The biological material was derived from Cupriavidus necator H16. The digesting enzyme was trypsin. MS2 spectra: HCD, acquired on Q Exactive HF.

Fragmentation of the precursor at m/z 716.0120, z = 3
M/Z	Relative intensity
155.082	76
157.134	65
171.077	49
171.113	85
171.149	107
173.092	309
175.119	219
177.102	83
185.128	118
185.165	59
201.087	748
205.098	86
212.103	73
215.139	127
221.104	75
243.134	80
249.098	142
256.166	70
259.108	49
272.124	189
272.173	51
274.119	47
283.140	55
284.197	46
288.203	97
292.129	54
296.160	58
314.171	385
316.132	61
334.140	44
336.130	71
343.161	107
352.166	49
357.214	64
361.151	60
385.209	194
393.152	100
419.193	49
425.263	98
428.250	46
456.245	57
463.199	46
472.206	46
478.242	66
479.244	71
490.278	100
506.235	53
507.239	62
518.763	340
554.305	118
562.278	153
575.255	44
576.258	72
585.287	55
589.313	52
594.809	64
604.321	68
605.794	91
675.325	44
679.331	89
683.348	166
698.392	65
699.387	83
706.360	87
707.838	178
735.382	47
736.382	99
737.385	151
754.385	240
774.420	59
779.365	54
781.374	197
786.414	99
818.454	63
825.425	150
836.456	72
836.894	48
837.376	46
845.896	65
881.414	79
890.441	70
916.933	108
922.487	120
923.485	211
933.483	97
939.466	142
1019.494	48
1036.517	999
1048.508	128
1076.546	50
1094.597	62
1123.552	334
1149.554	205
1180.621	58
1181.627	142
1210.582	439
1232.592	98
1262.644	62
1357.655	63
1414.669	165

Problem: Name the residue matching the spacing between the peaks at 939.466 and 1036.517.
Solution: Difference 97.051, in line with proline (P) (residue mass 97.053).

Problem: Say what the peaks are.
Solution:
175.119: y1 +R
288.203: y2 +L
425.263: y3 +H
554.305: y4 +E
683.348: y5 +E
754.385: y6 +A
825.425: y7 +A
939.466: y8 +N
1036.517: y9 +P
518.763: y9²⁺
1123.552: y10 +S
562.278: y10²⁺
1210.582: y11 +S
605.794: y11²⁺
1357.655: y12 +F
679.331: y12²⁺
1414.669: y13 +G
707.838: y13²⁺
781.374: y14²⁺ +F
845.896: y15²⁺ +E
881.414: y16²⁺ +A
916.933: y17²⁺ +A
201.087: b2 +AE
314.171: b3 +I
385.209: b4 +A
456.245: b5 +A
585.287: b6 +E
1019.494: y9-NH3
836.894: y15-H2O²⁺
837.376: y15-NH3²⁺
296.160: b3-H2O
173.092: a2
357.214: a4
428.250: a5
157.134: internal IA-CO
177.102: internal FG-CO
185.128: internal IA
205.098: internal FG
212.103: internal PN
215.139: internal EI-CO
243.134: internal EI
256.166: internal IAA
272.124: internal AAE
274.119: internal GFS-H2O
283.140: internal PNA
292.129: internal GFS
316.132: internal EFG-H2O
334.140: internal EFG
352.166: internal FGF
419.193: internal AAEF

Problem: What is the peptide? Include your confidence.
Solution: AEIAAEFGFSSPNAAEEHLR
Reliability: secure, 99%
Alternative assignments: none found

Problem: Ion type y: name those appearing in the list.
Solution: y1, y2, y3, y4, y5, y6, y7, y8, y9, y10, y11, y12, y13, y14, y15, y16 and y17.

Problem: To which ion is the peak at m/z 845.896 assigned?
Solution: The signal at m/z 845.896 is annotated y15²⁺: the last 15 residues (EFGFSSPNAAEEHLR), charge 2+.